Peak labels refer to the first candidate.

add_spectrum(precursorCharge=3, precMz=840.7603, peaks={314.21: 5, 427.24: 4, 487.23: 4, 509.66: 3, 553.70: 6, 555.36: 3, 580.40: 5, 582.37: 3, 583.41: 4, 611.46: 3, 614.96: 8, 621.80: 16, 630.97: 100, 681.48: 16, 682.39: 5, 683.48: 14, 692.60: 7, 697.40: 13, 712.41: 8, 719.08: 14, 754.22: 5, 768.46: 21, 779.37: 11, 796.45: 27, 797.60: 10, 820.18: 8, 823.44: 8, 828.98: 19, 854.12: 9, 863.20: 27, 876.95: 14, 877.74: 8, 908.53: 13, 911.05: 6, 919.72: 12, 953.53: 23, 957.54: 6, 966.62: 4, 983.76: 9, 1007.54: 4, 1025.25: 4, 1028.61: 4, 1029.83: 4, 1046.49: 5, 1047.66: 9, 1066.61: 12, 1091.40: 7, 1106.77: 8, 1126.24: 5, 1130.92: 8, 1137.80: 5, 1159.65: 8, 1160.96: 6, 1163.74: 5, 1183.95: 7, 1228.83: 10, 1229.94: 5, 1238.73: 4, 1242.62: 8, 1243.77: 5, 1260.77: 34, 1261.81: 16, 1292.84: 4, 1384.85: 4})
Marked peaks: 583.41 y5 | 697.40 y6 | 768.46 y7 | 953.53 y9 | 1066.61 y10 | 1238.73 y12 | 863.20 y16++ | 919.72 y17++ | 983.76 y18++ | 1047.66 y19++ | 314.21 b3 | 427.24 b4 | 555.36 b5 | 796.45 b7 | 1007.54 b9 | 692.60 b12++ | 876.95 b16++ | 854.12 y16-H2O++ | 719.08 b13-H2O++ | 683.48 b6 or b12-H2O++ | 797.60 b7 M+1
Rank 1: NQALQQLPNFQTALNAANNEANK[+8.0142]
Est. probability: 99%
Formula: C100[13C]6H170N32[15N]2O37
Precursor mass error: -0.7 ppm
Share of listed intensity explained: 37%
Backbone bonds with an ion: 13 of 22
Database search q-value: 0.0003
Source protein: Uncharacterized protein (NWMN_2270, A0A0H3KA57)
Taxon: Staphylococcus aureus
Measured neutral mass: 2519.259 Da
Order not shown by the fragments: N1-A3, P8-N9, F10-Q11, N15-A16, N19-K23

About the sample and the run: In terms of species, the sample is from Staphylococcus aureus subsp. aureus str. Newman. The sample: strain: Newman; material: cells; medium: chemically defined medium without methionine; treatment: methionine addition after methionine deprivation; dose: 10 mM methionine. Enzymatic digestion was performed using trypsin. Expect fragment mass errors of up to 0.5 m/z.